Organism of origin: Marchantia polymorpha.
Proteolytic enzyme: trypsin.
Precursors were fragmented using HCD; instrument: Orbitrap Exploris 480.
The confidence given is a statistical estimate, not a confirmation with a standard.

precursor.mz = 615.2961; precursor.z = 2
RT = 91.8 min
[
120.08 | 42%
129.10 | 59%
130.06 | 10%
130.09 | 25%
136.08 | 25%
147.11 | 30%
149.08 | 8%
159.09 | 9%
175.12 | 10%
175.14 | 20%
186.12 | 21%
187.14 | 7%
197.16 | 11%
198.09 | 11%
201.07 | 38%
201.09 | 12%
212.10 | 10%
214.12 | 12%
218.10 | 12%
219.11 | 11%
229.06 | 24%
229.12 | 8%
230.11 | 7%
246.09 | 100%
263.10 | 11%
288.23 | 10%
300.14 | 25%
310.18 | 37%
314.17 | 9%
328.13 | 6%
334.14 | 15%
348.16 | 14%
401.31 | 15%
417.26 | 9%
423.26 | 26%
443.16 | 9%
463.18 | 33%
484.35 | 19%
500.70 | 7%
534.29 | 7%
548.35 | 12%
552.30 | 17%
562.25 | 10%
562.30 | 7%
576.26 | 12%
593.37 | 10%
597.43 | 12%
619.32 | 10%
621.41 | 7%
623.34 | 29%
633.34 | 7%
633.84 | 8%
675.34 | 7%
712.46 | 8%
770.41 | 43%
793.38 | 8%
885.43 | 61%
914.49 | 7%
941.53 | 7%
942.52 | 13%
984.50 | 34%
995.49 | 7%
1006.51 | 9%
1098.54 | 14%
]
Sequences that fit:
1. MNVDFAELYK | 0.99
PTMs: none
Error: -1.8 ppm
Matched intensity: 65%
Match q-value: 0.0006
Source protein: ABC transporter domain-containing protein (AXG93_673s1320, A0A176WKS9)
Location: 1195-1204
Measured neutral mass: 1228.578 Da
Fragment ions:
147.11	y1
310.18	y2
423.26	y3
552.30	y4
623.34	y5
770.41	y6
885.43	y7
984.50	y8
1098.54	y9
246.09	b2
129.10	y1-H2O
130.09	y1-NH3
534.29	y4-H2O
229.06	b2-NH3
328.13	b3-NH3
443.16	b4-NH3
218.10	a2
186.12	internal NV-CO
201.09	internal AE
214.12	internal NV
219.11	internal FA
263.10	internal DF
314.17	internal AEL
334.14	internal DFA
348.16	internal FAE
463.18	internal DFAE
120.08	Imm-F
136.08	Imm-Y